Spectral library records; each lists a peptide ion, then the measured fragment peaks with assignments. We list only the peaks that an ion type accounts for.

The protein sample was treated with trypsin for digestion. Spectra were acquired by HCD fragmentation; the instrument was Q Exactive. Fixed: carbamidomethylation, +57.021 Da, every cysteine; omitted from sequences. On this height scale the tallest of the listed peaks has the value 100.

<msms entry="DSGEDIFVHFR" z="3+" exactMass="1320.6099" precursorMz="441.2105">
<mz_array>933.4851 705.3804 558.3093 467.2458 459.2426 353.1919 322.1853 302.0968 279.6608 230.1254 203.0652 187.0701 185.0541 175.1181 175.0706 159.0759 120.0804 110.0711 102.0547</mz_array>
<intensity_array>18.9 74.5 57.7 12.3 56.3 18.6 33.2 26.2 13.8 17.6 18.4 21.7 19.7 27.0 57.4 14.1 100.0 19.8 19.4</intensity_array>
<ann>"y7" "y5" "y4" "y7++" "y3" "y5++" "y2" "GED internal" "y4++" "y3++" "b2" "GE internal" "b2-H2O" "y1" "a2" "GE-CO internal" "imm(F)" "imm(H)" "imm(E)"</ann>
</msms>
Conf.: very strong

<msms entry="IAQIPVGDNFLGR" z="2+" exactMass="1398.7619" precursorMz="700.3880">
<mz_array>1087.5848 974.5049 957.4841 956.4908 877.4536 778.3865 606.3363 487.7547 426.2706 398.2769 313.1868 285.1916 242.1504 214.1540 200.1028 197.1279 185.1283 175.1189 169.1332 157.1331 120.0808 101.0712</mz_array>
<intensity_array>9.4 100.0 3.8 2.6 5.3 8.9 9.9 9.3 3.4 3.8 56.7 2.5 4.2 6.8 6.7 5.6 10.5 2.7 3.4 4.7 3.6 29.6</intensity_array>
<ann>"y10" "y9" "y9-NH3" "y9-H2O" "y8" "y7" "y5" "y9++" "b4" "a4" "b3" "a3" "QI internal" "QI-CO internal" "AQ internal" "PV internal" "b2" "y1" "PV-CO internal" "a2" "imm(F)" "imm(Q)"</ann>
</msms>
Conf.: very strong

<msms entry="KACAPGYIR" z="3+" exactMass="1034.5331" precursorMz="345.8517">
<mz_array>605.3394 585.2789 508.2869 491.2627 431.2057 403.2091 360.1690 303.1732 303.1115 288.2030 271.1762 232.0757 175.1189 158.0919 136.0755 86.0968 84.0811</mz_array>
<intensity_array>41.7 7.6 99.0 7.8 46.2 16.5 27.0 17.5 7.6 29.9 21.9 21.0 58.9 7.7 93.0 100.0 68.8</intensity_array>
<ann>"y5" "b6" "y4" "y4-NH3" "b4" "a4" "b3" "y5++" "ACA internal" "y2" "y2-NH3" "AC internal" "y1" "y1-NH3" "imm(Y)" "imm(L/I)" "imm(K-NH3)"</ann>
</msms>
Conf.: very strong

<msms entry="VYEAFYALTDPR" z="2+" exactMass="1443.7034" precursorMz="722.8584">
<mz_array>982.4946 835.4241 672.3632 392.1803 364.1494 293.1125 272.1705 263.1369 235.1430 175.1182 136.0752 120.0802</mz_array>
<intensity_array>10.0 11.8 13.6 9.8 8.8 6.7 100.0 18.9 28.4 10.2 45.9 28.8</intensity_array>
<ann>"y8" "y7" "y6" "b3" "YEA internal" "YE internal" "y2" "b2" "a2" "y1" "imm(Y)" "imm(F)"</ann>
</msms>
Conf.: very strong

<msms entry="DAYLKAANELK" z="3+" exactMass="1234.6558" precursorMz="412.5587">
<mz_array>773.4500 645.3517 627.3417 574.3165 525.3031 503.2777 443.7683 387.2276 386.1641 378.7144 260.1953 242.1852 187.0703 159.0755 147.1120 136.0750 130.0857 129.1016 102.0547 88.0393 86.0964</mz_array>
<intensity_array>22.4 38.3 5.4 10.7 6.5 5.8 10.3 16.4 5.1 6.6 15.8 7.8 17.1 73.0 26.2 100.0 14.7 89.4 5.4 12.0 76.3</intensity_array>
<ann>"y7" "y6" "y6-H2O" "y5" "y9++" "y4" "y8++" "y7++" "AANE internal" "y7-NH3++" "y2" "y2-H2O" "b2" "a2" "y1" "imm(Y)" "y1-NH3" "y1-H2O" "imm(E)" "a1" "imm(L/I)"</ann>
</msms>
Conf.: very strong